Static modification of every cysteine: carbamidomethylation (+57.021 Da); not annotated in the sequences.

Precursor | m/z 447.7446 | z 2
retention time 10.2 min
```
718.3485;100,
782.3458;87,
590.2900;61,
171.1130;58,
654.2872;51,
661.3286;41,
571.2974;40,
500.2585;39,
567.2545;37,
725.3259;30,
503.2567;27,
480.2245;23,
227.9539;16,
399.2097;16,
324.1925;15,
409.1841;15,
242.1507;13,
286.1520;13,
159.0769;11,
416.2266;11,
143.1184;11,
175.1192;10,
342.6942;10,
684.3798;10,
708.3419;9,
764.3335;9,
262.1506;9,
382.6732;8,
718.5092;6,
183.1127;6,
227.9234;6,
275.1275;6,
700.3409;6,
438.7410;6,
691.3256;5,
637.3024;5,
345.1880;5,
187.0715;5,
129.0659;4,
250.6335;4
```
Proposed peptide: [Gln->pyro-Glu]-QVLATHSR [0.99]
Molecular formula: C38H63N13O12 | Intensity explained: 21% | Bonds covered: 6 of 7 | Precursor neutral mass: 893.475 Da | Order not shown by the fragments: Q1-V2
Ions assigned: 175.12 -> y1 | 262.15 -> y2 | 399.21 -> y3 | 500.26 -> y4 | 250.63 -> y4(2+) | 571.30 -> y5 | 286.15 -> y5(2+) | 684.38 -> y6 | 342.69 -> y6(2+) | 324.19 -> b3 | 183.11 -> a2 | 438.74 -> precursor-H2O(2+)
Apparently also in the isolation window: LGASSASM[Oxidation]R (2+, m/z 448.22): 171.11 -> b2 | 242.15 -> b3 | 409.18 -> y3 | 480.22 -> y4 | 567.25 -> y5 | 654.29 -> y6 | 725.33 -> y7 | 782.35 -> y8

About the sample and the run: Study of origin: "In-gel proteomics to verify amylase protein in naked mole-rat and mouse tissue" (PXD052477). The study covers Mus musculus and Heterocephalus glaber. Recorded for this sample: extract: in-gel tryptic digest. The proteins were cleaved with trypsin. Data were collected with HCD fragmentation on Orbitrap Exploris 480.